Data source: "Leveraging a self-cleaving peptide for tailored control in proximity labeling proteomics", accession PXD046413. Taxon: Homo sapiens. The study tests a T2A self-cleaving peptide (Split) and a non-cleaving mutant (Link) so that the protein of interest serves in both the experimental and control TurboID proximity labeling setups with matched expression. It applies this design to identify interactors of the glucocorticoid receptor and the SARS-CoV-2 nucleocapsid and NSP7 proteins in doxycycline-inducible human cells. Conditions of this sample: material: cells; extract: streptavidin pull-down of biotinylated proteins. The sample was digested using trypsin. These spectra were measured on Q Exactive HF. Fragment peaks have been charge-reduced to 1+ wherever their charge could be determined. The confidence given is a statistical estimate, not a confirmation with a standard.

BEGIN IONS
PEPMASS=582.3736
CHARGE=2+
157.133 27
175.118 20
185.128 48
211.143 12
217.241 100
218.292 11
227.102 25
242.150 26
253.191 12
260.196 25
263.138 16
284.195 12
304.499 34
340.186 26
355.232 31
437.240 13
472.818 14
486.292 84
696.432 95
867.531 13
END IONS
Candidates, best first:
1. IALGIPLPEIK (near certain)
Elemental formula: C56H98N12O14
Monoisotopic mass: 1162.7325 Da
Precursor error: +0.1 ppm
Backbone bonds with an ion: 5 of 10
From protein: Carbamoyl-phosphate synthase [ammonia], mitochondrial (CPS1, P31327)
Organism: Homo sapiens
Neutral mass: 1162.733 Da
Assignments:
| m/z | ion |
|---|---|
| 157.133 | a2+ |
| 185.128 | b2+ |
| 211.143 | IP internal |
| 227.102 | PE internal |
| 242.150 | ALG internal |
| 260.196 | y2+ |
| 284.195 | LGI internal |
| 340.186 | LPE internal |
| 355.232 | b4+ |
| 437.240 | PLPE internal |
| 486.292 | y4+ |
| 696.432 | y6+ |